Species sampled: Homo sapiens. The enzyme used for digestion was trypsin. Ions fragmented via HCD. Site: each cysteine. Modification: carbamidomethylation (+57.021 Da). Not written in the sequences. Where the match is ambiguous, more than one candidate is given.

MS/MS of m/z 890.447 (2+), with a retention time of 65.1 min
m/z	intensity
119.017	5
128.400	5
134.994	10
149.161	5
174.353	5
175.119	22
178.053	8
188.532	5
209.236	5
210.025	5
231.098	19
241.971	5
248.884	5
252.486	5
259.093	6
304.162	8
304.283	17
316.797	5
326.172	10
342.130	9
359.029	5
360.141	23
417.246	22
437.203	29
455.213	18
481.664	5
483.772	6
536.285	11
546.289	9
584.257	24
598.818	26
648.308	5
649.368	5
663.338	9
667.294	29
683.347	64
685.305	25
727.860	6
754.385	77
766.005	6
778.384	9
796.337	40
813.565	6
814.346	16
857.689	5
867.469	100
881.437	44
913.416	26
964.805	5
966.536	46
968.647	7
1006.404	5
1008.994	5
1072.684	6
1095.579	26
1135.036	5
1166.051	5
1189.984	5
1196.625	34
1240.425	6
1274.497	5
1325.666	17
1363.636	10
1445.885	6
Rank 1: (-17.03)-QLTEETEVLAHEIER (confidence 0.99)
Chemical formula: C76H122N20O29
Protein: E3 ubiquitin-protein ligase TRIM35 (TRIM35, Q9UPQ4)
Residues: 226-240
Fragment matches: {"175.119": "y1", "231.098": "internal-TE", "259.093": "internal-EE", "304.162": "y2", "326.172": "b3", "342.130": "internal-TEE-H2O", "360.141": "internal-TEE", "417.246": "y3", "437.203": "b4-H2O", "455.213": "b4", "483.772": "y8 2+", "546.289": "y4", "584.257": "b5", "598.818": "y10 2+", "663.338": "y11 2+", "667.294": "b6-H2O", "683.347": "y5", "685.305": "b6", "727.860": "y12 2+", "754.385": "y6", "778.384": "y13 2+", "796.337": "b7-H2O", "814.346": "b7", "867.469": "y7", "881.437": "parent-H2O 2+", "913.416": "b8", "966.536": "y8", "1095.579": "y9", "1196.625": "y10", "1325.666": "y11", "1363.636": "b12"}